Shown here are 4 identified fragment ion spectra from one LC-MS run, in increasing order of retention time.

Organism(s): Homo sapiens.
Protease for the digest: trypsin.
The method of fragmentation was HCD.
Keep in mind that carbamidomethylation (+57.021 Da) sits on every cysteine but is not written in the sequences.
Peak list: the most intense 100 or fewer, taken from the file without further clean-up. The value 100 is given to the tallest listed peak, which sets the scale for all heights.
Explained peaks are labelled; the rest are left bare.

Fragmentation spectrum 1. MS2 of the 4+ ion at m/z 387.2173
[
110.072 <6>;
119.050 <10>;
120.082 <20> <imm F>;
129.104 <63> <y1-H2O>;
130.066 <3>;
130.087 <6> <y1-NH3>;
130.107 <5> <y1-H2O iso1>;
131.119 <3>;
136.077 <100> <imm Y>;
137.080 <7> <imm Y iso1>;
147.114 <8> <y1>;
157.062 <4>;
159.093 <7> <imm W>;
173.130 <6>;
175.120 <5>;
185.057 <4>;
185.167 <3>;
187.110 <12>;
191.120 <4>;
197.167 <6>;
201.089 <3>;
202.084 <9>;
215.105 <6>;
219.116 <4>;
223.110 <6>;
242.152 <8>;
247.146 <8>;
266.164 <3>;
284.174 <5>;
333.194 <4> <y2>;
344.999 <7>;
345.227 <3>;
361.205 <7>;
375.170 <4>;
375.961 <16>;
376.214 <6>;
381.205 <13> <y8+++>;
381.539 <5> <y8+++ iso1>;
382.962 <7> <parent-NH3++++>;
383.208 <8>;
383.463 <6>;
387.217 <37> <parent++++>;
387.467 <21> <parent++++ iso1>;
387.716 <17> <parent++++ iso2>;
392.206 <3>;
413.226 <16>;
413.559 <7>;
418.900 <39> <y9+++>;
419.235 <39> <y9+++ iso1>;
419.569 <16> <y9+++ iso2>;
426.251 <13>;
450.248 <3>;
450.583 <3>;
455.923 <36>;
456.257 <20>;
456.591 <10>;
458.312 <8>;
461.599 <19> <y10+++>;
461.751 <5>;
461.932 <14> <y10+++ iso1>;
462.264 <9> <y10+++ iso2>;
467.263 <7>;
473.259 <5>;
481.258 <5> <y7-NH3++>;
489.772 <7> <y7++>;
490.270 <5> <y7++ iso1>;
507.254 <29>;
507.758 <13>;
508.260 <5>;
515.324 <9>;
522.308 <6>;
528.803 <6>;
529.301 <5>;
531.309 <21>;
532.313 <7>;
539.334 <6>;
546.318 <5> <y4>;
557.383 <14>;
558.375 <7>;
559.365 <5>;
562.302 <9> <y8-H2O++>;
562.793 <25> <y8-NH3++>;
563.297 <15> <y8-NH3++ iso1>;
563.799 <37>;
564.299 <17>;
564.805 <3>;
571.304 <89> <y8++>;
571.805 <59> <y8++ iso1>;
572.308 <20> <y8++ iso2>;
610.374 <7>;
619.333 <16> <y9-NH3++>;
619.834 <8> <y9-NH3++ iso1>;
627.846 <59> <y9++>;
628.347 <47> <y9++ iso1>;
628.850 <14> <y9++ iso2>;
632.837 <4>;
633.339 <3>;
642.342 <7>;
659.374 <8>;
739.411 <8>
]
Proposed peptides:
#1 YKIYREFGRWK [almost certain, 99%]

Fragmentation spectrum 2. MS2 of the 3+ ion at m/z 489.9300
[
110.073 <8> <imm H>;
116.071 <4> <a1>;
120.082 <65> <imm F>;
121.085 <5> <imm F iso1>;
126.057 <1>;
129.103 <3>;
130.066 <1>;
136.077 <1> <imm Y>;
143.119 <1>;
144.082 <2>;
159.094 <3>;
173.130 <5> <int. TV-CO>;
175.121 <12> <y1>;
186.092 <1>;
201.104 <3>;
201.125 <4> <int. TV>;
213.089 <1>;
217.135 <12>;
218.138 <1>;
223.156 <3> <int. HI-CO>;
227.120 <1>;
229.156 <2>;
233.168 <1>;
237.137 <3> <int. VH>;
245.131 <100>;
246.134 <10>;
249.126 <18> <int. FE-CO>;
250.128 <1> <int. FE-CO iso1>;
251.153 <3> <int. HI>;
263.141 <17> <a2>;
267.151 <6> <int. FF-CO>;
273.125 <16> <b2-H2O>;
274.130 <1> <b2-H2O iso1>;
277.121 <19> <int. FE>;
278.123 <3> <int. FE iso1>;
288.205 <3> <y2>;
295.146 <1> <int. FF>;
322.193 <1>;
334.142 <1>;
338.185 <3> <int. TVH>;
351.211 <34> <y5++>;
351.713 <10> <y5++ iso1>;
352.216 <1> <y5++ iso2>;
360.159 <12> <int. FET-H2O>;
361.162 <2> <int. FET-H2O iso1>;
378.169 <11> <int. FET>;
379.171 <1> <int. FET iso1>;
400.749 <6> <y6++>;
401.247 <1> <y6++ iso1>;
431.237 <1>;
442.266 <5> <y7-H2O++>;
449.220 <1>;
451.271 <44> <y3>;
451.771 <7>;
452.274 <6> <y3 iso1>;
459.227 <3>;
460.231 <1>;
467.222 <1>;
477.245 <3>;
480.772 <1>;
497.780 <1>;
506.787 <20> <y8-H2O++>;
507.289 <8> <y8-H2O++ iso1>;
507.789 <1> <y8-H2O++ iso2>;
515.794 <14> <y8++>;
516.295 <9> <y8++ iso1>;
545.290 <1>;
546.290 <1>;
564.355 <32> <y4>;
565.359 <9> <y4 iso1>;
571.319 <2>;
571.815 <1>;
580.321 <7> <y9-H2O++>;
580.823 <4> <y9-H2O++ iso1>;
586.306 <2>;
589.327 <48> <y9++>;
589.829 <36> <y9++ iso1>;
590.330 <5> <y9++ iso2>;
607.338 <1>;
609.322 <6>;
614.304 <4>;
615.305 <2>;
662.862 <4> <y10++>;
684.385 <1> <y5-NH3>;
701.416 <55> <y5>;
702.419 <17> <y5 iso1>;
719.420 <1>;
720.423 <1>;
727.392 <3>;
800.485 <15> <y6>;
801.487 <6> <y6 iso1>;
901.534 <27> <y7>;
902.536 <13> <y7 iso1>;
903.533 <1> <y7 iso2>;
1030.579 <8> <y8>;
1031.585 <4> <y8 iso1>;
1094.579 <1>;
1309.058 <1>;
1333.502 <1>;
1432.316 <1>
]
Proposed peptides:
#1 (ac)-TFFETVHIYLR [almost certain, 99%]

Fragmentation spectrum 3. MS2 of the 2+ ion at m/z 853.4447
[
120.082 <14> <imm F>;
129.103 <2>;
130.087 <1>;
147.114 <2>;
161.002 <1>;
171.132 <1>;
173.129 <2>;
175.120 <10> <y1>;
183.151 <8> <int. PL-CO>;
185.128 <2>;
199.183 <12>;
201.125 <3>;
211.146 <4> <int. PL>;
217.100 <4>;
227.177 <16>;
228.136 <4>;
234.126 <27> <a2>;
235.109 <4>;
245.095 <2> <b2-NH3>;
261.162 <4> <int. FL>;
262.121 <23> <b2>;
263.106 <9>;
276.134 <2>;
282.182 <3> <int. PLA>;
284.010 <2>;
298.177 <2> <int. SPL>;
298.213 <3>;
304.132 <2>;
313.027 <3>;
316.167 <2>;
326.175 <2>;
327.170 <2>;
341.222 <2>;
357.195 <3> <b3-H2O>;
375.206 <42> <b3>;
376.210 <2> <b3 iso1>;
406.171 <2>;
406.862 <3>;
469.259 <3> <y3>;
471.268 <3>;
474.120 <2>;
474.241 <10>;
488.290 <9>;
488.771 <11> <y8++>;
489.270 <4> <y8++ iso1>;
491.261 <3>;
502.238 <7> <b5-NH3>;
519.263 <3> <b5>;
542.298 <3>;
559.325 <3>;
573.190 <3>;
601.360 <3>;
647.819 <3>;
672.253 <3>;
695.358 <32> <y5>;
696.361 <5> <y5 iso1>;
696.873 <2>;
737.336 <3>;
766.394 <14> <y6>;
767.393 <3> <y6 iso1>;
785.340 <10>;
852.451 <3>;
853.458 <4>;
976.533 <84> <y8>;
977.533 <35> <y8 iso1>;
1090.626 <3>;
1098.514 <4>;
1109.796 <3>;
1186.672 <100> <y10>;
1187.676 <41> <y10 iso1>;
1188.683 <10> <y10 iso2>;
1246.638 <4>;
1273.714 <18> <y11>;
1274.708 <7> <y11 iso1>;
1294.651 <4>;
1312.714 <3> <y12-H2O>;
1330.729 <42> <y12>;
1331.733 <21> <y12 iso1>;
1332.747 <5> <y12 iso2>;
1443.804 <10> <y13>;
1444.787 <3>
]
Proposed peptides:
#1 NFLGSPLPLAPEFFR picked at isotope +1 [highly likely, 90%]

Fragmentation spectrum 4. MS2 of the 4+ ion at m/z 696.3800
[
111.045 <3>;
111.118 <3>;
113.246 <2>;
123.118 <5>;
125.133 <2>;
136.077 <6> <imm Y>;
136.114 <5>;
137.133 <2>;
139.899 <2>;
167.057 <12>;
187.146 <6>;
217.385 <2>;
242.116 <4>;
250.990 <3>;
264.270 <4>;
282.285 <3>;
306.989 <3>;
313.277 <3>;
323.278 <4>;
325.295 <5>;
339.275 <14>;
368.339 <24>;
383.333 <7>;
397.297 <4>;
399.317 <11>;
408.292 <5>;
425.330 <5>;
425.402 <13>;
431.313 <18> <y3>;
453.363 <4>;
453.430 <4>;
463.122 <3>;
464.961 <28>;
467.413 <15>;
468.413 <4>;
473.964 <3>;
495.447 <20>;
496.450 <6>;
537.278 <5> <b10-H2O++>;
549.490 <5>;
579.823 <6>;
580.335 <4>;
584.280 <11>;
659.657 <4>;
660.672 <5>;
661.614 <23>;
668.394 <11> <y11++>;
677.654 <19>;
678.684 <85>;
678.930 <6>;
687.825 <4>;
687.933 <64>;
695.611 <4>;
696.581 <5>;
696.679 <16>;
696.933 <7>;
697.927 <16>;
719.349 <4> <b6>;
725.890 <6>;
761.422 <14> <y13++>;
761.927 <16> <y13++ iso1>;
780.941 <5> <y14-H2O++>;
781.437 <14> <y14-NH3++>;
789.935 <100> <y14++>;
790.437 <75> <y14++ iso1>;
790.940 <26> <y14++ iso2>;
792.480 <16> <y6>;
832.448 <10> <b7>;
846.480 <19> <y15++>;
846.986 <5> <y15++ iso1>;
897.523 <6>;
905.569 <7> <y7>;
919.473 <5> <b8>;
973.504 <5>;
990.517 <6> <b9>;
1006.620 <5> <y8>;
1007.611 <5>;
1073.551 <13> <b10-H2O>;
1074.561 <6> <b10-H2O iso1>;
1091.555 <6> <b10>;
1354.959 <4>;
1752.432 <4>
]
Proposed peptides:
#1 YGTHFLLSATLGGEESLTIFVDKRK [almost certain, 99%]